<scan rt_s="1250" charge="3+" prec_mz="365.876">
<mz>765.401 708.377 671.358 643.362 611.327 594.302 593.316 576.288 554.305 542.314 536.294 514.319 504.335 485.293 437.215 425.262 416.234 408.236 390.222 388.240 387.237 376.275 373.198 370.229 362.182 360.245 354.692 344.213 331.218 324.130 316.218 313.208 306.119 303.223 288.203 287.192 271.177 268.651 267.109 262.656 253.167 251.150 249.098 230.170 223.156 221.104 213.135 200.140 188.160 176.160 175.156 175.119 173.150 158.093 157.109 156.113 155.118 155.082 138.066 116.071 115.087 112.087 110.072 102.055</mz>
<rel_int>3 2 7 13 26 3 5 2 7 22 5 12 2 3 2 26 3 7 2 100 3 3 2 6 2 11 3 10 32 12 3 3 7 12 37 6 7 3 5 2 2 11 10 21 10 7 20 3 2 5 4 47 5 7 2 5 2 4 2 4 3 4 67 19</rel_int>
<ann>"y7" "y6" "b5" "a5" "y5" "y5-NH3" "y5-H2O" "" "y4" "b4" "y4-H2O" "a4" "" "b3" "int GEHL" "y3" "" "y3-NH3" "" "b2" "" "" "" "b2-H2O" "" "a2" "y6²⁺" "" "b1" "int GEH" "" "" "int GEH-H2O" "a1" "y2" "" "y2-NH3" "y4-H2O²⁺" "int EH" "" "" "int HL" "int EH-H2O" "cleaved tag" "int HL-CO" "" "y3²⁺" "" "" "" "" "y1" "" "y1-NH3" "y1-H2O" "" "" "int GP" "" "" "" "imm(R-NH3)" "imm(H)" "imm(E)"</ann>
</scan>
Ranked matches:
- [+229.1629]-TGPGEHLR: confident, 99%
Mods: a TMT 6/10/11-plex tag on the N-terminus; Formula: C44[13C]4H79N14[15N]O14; Bonds covered: 7 of 7; Measured neutral mass: 1094.606 Da; Order not shown by the fragments: none

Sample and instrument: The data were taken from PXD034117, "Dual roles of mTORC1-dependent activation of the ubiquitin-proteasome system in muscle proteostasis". Taxon: Mus musculus. The sample: material: skeletal muscle. The digesting enzyme was trypsin. Instrument of acquisition: Q Exactive HF.